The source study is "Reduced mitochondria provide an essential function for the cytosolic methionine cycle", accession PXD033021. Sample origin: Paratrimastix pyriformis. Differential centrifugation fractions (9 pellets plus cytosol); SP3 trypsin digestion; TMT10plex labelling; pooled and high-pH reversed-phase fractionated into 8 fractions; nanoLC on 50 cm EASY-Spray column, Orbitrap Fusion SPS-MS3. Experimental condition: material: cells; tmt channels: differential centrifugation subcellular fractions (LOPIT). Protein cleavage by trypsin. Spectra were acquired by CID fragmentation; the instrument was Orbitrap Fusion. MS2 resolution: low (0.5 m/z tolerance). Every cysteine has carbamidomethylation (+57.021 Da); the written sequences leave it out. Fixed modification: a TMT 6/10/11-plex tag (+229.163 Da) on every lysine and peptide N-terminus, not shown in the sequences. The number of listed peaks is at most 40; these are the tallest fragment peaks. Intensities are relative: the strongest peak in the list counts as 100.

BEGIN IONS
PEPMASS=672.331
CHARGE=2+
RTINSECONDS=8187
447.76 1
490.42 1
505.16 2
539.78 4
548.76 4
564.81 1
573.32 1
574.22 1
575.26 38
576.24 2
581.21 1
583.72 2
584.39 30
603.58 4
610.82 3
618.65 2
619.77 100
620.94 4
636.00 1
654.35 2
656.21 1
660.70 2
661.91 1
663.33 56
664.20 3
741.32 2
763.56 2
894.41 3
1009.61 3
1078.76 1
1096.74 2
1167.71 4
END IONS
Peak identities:
  490.42 b2
  603.58 b3
  763.56 b4
  1009.61 b6
  1167.71 b8
  584.39 b8 2+
  663.33 parent-H2O 2+
Match: IFICMDSAAS, probability 98%
Matched intensity: 35% | Bond coverage: 5 of 9 | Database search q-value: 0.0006 | Protein: phosphopyruvate hydratase (PAPYR_1396, A0SNX4) | Position in protein: 239-248 | Taxon: Paratrimastix pyriformis | Measured neutral mass: 1342.647 Da | Peptide ends: one end was not made by the enzyme | Order taken from the database: I1-F2, M5-D6, S7-A8, A9-S10